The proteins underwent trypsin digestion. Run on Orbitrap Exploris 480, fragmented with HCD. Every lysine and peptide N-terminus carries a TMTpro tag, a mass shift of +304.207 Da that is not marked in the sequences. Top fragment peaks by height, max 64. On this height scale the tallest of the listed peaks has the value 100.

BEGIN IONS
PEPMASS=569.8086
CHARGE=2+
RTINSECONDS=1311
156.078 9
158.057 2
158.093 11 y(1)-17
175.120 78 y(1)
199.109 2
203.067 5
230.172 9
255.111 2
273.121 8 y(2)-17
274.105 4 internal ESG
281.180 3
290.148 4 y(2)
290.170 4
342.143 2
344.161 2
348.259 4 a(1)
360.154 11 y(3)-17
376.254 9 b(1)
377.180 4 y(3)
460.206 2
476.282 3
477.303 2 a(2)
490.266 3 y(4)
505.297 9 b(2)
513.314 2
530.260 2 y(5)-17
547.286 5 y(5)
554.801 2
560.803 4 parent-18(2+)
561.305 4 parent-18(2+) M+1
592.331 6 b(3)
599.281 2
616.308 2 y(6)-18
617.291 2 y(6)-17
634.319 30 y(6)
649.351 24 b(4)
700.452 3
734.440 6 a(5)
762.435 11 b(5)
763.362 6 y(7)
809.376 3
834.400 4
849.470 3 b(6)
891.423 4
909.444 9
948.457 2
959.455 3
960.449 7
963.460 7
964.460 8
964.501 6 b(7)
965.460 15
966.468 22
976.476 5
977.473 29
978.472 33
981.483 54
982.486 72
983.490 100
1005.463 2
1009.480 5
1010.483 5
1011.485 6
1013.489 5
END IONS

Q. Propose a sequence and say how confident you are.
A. AESGLSDR
Estimated confidence: 99%